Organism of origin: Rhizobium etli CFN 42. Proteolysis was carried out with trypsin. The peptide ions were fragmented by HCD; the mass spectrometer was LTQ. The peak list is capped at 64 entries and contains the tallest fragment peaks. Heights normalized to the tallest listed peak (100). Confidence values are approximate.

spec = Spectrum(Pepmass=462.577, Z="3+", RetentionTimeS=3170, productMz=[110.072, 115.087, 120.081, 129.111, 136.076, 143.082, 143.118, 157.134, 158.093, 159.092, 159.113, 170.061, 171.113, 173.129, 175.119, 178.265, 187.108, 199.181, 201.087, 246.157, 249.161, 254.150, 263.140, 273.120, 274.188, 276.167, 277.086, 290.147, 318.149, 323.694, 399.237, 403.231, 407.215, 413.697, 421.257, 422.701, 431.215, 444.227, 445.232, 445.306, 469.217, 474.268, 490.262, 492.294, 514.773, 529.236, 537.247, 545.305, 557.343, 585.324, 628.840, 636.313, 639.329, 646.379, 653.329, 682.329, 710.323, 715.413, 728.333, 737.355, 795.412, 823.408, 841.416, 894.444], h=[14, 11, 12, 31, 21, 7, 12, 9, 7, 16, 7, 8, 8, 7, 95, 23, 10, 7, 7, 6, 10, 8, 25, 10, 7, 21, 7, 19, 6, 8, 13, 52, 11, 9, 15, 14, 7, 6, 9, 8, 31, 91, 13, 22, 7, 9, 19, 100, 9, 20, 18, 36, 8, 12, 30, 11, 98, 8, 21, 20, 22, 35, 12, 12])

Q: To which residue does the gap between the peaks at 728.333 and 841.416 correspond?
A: They sit 113.083 apart, and that matches leucine or isoleucine (L/I) (residue mass 113.084).

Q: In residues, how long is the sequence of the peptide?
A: It has 13 residues.

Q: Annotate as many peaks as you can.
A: {"y1 +R": 175.119, "y2 +D": 290.147, "y3 +I": 403.231, "y4 +A": 474.268, "y5 +A": 545.305, "y7 +GL": 715.413, "y11++": 585.324, "y12++ +S": 628.840, "b7": 728.333, "b8 +L": 841.416, "y1-NH3": 158.093, "y2-NH3": 273.120, "b4-H2O": 469.217, "b7-H2O": 710.323, "b8-H2O": 823.408, "b9-H2O": 894.444, "internal AA-CO": 115.087, "internal AA": 143.082, "internal GL-CO": 143.118, "internal GL": 171.113}

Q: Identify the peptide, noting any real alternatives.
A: ESNRPSGLAAIDR
Posterior probability: 99%

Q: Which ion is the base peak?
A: At m/z 545.305: y5, corresponding to the last 5 residues (AAIDR), charge 1+.

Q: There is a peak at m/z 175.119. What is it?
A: For m/z 175.119, the assignment is y1: the last residue (R), charge 1+.